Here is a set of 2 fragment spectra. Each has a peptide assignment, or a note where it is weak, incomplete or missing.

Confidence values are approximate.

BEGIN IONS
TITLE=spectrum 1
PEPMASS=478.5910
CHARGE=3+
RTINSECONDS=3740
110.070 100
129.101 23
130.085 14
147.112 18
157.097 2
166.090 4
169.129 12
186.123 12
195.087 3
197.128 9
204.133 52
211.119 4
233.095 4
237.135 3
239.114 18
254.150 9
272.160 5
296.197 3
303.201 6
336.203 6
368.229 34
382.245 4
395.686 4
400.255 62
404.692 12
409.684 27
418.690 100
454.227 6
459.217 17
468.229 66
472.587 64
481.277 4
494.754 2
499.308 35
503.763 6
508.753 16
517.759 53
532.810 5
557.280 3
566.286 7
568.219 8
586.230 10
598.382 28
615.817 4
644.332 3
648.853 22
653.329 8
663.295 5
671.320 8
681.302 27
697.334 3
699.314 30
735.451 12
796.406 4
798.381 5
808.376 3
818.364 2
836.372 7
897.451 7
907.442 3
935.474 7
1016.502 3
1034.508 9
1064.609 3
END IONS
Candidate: HTMESLHVVPVGK (confidence 75%)
Precursor neutral mass: 1432.751 Da
Peak labels:
* 147.11 = y1
* 204.13 = y2
* 303.20 = y3
* 400.26 = y4
* 735.45 = y7
* 368.23 = y7²⁺
* 1064.61 = y10
* 532.81 = y10²⁺
* 648.85 = y12²⁺
* 239.11 = b2
* 586.23 = b5
* 699.31 = b6
* 836.37 = b7
* 418.69 = b7²⁺
* 468.23 = b8²⁺
* 1034.51 = b9
* 517.76 = b9²⁺
* 566.29 = b10²⁺
* 615.82 = b11²⁺
* 644.33 = b12²⁺
* 129.10 = y1-H2O
* 130.09 = y1-NH3
* 186.12 = y2-H2O
* 382.25 = y4-H2O
* 568.22 = b5-H2O
* 681.30 = b6-H2O
* 818.36 = b7-H2O
* 409.68 = b7-H2O²⁺
* 459.22 = b8-H2O²⁺
* 1016.50 = b9-H2O
* 508.75 = b9-H2O²⁺
* 557.28 = b10-H2O²⁺
* 211.12 = a2
* 671.32 = a6
* 808.38 = a7
* 472.59 = prec-H2O³⁺
* 157.10 = internal VG
* 197.13 = internal VP
* 233.10 = internal TM
* 237.14 = internal HV
* 254.15 = internal PVG
* 296.20 = internal VVP
* 336.20 = internal HVV
* 110.07 = imm H

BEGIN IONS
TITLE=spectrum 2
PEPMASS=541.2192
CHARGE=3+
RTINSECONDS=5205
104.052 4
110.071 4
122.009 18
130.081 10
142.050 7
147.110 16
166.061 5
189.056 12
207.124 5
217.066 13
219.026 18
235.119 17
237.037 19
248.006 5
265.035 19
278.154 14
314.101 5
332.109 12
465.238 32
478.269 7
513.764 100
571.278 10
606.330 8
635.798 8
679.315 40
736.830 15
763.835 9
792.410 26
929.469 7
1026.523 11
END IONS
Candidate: C(+45.99)DSEDPHWQSLMK (confidence 75%)
Precursor neutral mass: 1620.636 Da
Peak labels:
* 278.15 = y2
* 478.27 = y4
* 606.33 = y5
* 792.41 = y6
* 929.47 = y7
* 465.24 = y7²⁺
* 1026.52 = y8
* 513.76 = y8²⁺
* 571.28 = y9²⁺
* 635.80 = y10²⁺
* 679.32 = y11²⁺
* 736.83 = y12²⁺
* 265.04 = b2
* 122.01 = a1
* 237.04 = a2
* 207.12 = internal PH-CO
* 235.12 = internal PH
* 314.10 = internal DSE-H2O
* 332.11 = internal DSE
* 104.05 = imm M
* 110.07 = imm H

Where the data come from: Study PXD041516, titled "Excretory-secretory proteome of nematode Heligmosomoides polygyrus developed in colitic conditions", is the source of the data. The specimen is from Heligmosomoides polygyrus bakeri. Sample details: material: excretory-secretory products; time: L4 stage (6 days post infection). The digesting enzyme was trypsin. Instrument for these spectra: LTQ Orbitrap Elite.